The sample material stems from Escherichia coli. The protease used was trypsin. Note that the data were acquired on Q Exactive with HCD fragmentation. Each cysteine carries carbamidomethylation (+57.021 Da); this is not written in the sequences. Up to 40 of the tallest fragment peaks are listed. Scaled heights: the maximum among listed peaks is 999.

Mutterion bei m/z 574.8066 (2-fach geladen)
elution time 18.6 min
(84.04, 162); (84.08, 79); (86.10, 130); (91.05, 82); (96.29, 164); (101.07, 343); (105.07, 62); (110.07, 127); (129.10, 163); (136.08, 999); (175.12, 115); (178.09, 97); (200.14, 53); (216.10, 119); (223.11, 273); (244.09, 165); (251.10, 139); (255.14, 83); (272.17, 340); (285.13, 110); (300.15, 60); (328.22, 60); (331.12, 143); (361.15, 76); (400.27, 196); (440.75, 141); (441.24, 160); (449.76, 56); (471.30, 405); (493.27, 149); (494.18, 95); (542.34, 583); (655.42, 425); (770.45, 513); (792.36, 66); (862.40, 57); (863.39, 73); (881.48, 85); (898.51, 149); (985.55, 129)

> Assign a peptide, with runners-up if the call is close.
YSQDLAAKPR (very strong)

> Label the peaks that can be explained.
y1 at 175.12 | y2 at 272.17 | y3 at 400.27 | y4 at 471.30 | y5 at 542.34 | y6 at 655.42 | y6^2+ at 328.22 | y7 at 770.45 | y8 at 898.51 | y8^2+ at 449.76 | y9^2+ at 493.27 | b2 at 251.10 | b4 at 494.18 | y2-NH3 at 255.14 | y8-NH3 at 881.48 | y8-H2O^2+ at 440.75 | y8-NH3^2+ at 441.24 | b3-H2O at 361.15 | a2 at 223.11 | internal AK at 200.14 | internal SQ at 216.10 | internal QD at 244.09 | internal DLA at 300.15 | internal SQD at 331.12 | immonium Q-NH3 at 84.04 | immonium K-NH3 at 84.08 | immonium L/I at 86.10 | immonium Q at 101.07 | immonium Y at 136.08

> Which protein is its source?
GTPase Obg (obg, Q8X9K7), residues 269 to 278.

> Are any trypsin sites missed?
Missed sites: 0.